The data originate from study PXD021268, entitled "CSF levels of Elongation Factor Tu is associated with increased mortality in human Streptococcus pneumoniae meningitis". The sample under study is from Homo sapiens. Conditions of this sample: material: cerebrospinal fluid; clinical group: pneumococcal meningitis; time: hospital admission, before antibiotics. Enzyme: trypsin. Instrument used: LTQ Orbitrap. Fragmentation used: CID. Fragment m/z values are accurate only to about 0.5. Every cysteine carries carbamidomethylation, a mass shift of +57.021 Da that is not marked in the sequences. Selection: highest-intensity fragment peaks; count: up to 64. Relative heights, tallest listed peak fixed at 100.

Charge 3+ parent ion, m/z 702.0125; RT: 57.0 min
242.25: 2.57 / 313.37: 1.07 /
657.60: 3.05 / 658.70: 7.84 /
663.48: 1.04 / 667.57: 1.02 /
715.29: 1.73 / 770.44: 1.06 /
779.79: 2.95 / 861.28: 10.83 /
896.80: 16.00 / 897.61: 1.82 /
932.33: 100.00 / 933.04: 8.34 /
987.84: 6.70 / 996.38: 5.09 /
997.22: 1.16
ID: IQAAYEDFDRDLIFLFK [high]
Mods: none
Error: -24.7 ppm
Neutral mass: 2103.016 Da
Termini: one end was not made by the enzyme
Ions assigned:
ion	m/z
b2	242.25
b3	313.37
y10++	657.60
y5	667.57
y12++	779.79
y13++	861.28
y14++	896.80
y15++	932.33
y16++	996.38